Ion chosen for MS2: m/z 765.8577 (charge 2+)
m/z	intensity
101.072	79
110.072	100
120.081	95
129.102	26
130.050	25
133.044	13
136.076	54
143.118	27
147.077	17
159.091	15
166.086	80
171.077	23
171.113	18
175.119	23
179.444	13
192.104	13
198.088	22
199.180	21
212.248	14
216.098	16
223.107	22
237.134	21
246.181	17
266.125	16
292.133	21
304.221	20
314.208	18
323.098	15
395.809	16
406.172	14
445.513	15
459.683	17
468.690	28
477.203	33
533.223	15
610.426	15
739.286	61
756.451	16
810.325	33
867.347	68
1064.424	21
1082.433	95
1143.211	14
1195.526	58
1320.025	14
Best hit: VHEEEDAGSQLIGF
Confidence in the match: very high, 99%
Modifications: none | Calculated mass: 1529.6998 Da | Precursor mass error: +0.7 ppm | Intensity explained: 64% | Backbone bonds with an ion: 8 of 13 | Protein match: Inter-alpha-trypsin inhibitor heavy chain H5 (ITIH5, Q86UX2) | Taxon: Homo sapiens | Specificity: one end was not made by the enzyme | Order not fixed by the main ion series: V1-H2, E3-D6, S9-Q10
Interpreted peaks:
101.07  immonium Q
110.07  immonium H
120.08  immonium F
143.12  internal IG-CO
166.09  y1
171.11  internal IG
198.09  internal SQ-H2O
216.10  internal SQ
223.11  y2
237.13  b2
468.69  b9-H2O 2+
477.20  b4-H2O
739.29  b6
810.33  b7
867.35  b8
1064.42  b10-H2O
1082.43  b10
1195.53  b11

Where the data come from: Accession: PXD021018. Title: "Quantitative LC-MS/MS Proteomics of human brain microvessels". Sample source (organism): Homo sapiens. Label-free quantitative proteomics of microvessels isolated from human brain samples to measure drug-metabolizing enzymes, transporters and other proteins for use in physiologically based pharmacokinetic models. The samples are individual donor brains. Recorded for this sample: material: brain microvessels; extract: tryptic peptides (FASP). Digestion: trypsin. Instrument used: Q Exactive HF. Fragmentation used: HCD.